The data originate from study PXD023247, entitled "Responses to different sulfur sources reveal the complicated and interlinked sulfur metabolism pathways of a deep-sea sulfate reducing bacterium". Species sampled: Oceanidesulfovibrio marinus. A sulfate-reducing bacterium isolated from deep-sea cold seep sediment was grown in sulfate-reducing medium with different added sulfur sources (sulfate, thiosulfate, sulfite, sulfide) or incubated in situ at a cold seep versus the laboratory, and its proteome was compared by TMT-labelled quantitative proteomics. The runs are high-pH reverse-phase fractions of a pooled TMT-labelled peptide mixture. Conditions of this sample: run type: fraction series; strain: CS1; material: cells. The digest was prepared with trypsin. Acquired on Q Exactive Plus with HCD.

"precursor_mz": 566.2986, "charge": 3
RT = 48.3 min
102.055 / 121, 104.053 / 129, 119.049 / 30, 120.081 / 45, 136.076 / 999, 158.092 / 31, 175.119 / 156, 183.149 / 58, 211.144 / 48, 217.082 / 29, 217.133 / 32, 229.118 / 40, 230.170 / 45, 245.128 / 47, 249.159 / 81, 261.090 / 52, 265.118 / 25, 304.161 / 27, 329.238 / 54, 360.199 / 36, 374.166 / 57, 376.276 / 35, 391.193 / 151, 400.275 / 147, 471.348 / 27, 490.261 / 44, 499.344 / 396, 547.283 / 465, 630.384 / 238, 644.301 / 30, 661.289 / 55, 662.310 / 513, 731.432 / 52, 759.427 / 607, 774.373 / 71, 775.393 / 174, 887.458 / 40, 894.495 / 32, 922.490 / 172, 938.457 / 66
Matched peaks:
y1 +R	175.119
y2 +E	304.161
y3 +S	391.193
y4 +V	490.261
y5 +G	547.283
y6 +D	662.310
y7 +L	775.393
y8 +Y	938.457
b1 +[+229.1629]-V	329.238
b2 +A	400.275
b3 +V	499.344
b4 +M	630.384
b5 +E	759.427
b6 +Y	922.490
y1-17	158.092
y3-17	374.166
y6-18	644.301
a3	471.348
a5	731.432
a6	894.495
int. SE	217.082
int. LD	229.118
int. ME	261.090
immonium E	102.055
immonium M	104.053
immonium Y	136.076
cleaved tag	230.170
Top hit: [+229.1629]-VAVMEYLDGVSER
Match confidence: very high
PTMs: a TMT 6/10/11-plex tag on the N-terminus
Molecular formula: C71[13C]4H122N17[15N]O24S
Theoretical neutral mass: 1695.8705 Da
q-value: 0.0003
Protein's organism: Oceanidesulfovibrio marinus
Precursor neutral mass: 1695.874 Da